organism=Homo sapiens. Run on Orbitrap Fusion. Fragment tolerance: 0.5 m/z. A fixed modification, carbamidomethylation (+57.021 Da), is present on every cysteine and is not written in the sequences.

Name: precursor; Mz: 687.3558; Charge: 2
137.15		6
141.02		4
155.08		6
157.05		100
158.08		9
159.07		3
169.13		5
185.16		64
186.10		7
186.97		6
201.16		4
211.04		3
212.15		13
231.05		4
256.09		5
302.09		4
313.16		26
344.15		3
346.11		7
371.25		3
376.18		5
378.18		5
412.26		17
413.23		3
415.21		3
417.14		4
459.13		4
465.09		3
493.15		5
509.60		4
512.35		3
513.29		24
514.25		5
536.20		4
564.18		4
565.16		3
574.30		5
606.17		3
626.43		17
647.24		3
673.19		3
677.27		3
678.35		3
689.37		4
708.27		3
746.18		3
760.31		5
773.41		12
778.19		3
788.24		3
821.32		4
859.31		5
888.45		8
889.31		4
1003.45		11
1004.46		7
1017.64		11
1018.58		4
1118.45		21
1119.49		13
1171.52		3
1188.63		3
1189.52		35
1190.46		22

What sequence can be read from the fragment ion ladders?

The precursor ion (m/z 687.3558, charge 2+) has a neutral mass of 1372.697 Da.

y-ion ladder, read starting at the C-terminus, from H2O plus a proton (19.018):
y(n) 155.08: +136.06 = a stretch of undetermined residues
y(n) 212.15: +57.07 = G
y(n) 313.16: +101.01 = T
y(n) 412.26: +99.10 = V
y(n) 513.29: +101.03 = T
y(n) 626.43: +113.14 = L/I
y(n) 773.41: +146.98 = F
y(n) 888.45: +115.04 = D
y(n) 1003.45: +115.00 = D
y(n) 1118.45: +115.00 = D
y(n) 1189.52: +71.07 = A
Delta mass, final y ion to intact peptide (MH+): 184.18 = possibly A + L/I, or P + S (order not shown)

b series, reading in from the N-terminus, initial value a proton (1.007):
b2 185.16: +184.15 = possibly A + L/I, or P + S (order not shown)
b3 256.09: +70.93 = A
b4 371.25: +115.16 = D

What the steps support is {184.15}ADDDFLTVTG{136.06}; they leave the rest open. Any L could be I.

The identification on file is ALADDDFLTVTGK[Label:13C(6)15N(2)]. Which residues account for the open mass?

184.15: AL, 184.121 by calculation
136.06: K[Label:13C(6)15N(2)], 136.109 by calculation
Total: 1372.697 Da calculated, 1372.697 Da from the precursor.

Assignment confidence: almost certain, 99%
Fragment matches: 155.08 is y1, 212.15 is y2, 313.16 is y3, 412.26 is y4, 513.29 is y5, 626.43 is y6, 773.41 is y7, 888.45 is y8, 1003.45 is y9, 1118.45 is y10, 1189.52 is y11, 185.16 is b2, 256.09 is b3, 371.25 is b4, 137.15 is y1-H2O, 1171.52 is y11-H2O, 157.05 is a2, 678.35 is precursor-H2O^2, 413.23 is y4 M+1, 514.25 is y5 M+1, 889.31 is y8 M+1, 1004.46 is y9 M+1, 1119.49 is y10 M+1, 1190.46 is y11 M+1